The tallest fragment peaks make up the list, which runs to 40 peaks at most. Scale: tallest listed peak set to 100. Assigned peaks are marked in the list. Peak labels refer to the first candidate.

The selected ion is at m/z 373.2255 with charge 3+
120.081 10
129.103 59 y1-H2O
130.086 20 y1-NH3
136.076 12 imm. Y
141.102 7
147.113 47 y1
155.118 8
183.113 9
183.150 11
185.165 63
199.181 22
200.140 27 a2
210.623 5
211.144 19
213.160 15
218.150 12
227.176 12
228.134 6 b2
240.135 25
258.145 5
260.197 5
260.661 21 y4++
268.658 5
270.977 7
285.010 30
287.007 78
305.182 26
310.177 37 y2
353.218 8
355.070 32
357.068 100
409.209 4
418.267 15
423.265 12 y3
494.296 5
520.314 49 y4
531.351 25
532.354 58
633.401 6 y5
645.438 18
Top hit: NIEKIPLYK (99%)
PTMs: none
Elemental formula: C53H88N12O14
Calculated monoisotopic mass: 1116.6543 Da
Precursor error: +0.3 ppm
Intensity explained: 32%
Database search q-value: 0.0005
Organism: Clostridioides difficile
Measured neutral mass: 1116.655 Da

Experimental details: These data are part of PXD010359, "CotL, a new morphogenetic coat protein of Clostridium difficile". Taxon: Clostridioides difficile 630. Experimental condition: strain: 630; material: spores; extract: total spore proteins, urea 8 M. Proteolytic enzyme: trypsin. Which instrument and fragmentation? Q Exactive HF and HCD.